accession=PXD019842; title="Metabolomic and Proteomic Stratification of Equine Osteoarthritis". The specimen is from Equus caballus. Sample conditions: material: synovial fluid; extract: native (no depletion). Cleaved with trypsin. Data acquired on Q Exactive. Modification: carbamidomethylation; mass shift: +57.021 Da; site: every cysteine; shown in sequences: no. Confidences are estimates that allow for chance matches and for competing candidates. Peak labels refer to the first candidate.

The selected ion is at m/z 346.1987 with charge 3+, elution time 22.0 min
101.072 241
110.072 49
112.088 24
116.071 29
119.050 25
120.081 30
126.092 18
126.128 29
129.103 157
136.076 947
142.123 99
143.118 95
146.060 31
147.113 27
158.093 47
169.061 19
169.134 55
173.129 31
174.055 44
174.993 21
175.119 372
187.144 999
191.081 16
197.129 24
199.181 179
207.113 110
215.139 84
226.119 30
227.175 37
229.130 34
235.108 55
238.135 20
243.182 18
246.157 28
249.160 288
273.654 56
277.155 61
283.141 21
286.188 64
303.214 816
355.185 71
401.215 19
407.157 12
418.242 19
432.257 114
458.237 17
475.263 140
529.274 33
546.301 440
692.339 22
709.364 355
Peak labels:
175.12  y_1
303.21  y_2
418.24  y_3
546.30  y_5
273.65  y_5++
709.36  y_6
355.19  y_6++
215.14  b_2
158.09  y_1-NH3
286.19  y_2-NH3
401.22  y_3-NH3
529.27  y_5-NH3
692.34  y_6-NH3
197.13  b_2-H2O
187.14  a_2
199.18  int LI-CO
227.18  int LI
249.16  int IY-CO
277.16  int IY
407.16  int YGAN[Deamidated]
112.09  imm. R-NH3
136.08  imm. Y
Sequence: TLIYGAN[Deamidated]KR (low, 55%) / TLIYAGN[Deamidated]KR (low, 45%)
Observed mass: 1035.574 Da